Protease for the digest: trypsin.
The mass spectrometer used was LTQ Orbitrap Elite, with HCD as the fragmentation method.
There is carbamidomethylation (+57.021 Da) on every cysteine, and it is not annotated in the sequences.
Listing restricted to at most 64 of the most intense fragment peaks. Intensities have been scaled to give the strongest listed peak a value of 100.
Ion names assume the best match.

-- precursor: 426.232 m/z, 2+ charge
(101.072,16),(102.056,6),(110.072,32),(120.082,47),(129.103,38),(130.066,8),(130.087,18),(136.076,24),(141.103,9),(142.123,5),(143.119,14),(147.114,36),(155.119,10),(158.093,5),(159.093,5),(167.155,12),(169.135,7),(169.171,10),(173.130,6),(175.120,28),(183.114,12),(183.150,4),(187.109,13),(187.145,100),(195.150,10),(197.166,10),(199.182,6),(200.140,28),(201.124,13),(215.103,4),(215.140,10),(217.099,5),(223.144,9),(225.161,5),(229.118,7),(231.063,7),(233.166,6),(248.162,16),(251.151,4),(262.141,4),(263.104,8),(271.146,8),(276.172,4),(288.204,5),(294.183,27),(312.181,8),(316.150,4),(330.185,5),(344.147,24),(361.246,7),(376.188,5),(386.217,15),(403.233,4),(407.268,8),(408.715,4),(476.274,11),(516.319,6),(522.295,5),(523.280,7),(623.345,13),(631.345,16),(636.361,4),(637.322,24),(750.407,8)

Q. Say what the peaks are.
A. 187.145 = a2, 120.082 = imm(F), 129.103 = y1-H2O, 147.114 = y1, 294.183 = y2, 344.147 = int LDD, 637.322 = y5, 130.087 = y1-NH3, 215.140 = b2, 750.407 = y6, 407.268 = y3, 522.295 = y4, 376.188 = int DLF, 276.172 = y2-H2O

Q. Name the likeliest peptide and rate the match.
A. TLDDLFK
Certainty: high